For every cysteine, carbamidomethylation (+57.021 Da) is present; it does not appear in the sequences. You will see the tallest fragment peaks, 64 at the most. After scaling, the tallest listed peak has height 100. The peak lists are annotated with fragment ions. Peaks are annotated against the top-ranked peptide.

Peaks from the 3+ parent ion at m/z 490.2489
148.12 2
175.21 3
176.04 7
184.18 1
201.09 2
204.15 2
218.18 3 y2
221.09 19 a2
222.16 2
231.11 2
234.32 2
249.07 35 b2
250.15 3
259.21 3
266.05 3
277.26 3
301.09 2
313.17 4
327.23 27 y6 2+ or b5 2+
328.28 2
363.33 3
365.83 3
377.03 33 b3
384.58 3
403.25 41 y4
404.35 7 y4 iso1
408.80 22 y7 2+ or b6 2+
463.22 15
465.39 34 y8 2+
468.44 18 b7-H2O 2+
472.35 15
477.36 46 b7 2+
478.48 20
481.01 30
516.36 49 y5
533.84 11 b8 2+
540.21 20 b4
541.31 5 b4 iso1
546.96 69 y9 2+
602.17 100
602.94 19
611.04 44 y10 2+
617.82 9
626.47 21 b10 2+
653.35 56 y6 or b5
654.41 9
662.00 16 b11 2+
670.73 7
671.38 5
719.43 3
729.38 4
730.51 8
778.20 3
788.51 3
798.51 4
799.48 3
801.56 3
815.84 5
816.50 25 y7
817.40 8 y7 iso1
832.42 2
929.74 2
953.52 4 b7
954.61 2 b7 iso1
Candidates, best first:
1) [-17.0265]-QHQYIYHIGQAK - 0.99
Elemental formula: C68H97N19O18; Matched intensity: 66%; Backbone bonds with an ion: 8 of 11; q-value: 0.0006; Source protein: Uncharacterized protein (NWMN_2348, A0A0H3KAA6); Protein positions: 163-174; Neutral mass: 1467.725 Da; Stretches of unproven order: Q1-H2, Y6-H7, G9-Q10

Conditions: Biological source: Staphylococcus aureus subsp. aureus str. Newman. Sample conditions: strain: Newman; material: cells; medium: chemically defined medium without methionine; treatment: methionine addition after methionine deprivation; dose: 10 mM methionine. The protease here was trypsin. Fragment tolerance: 0.5 m/z.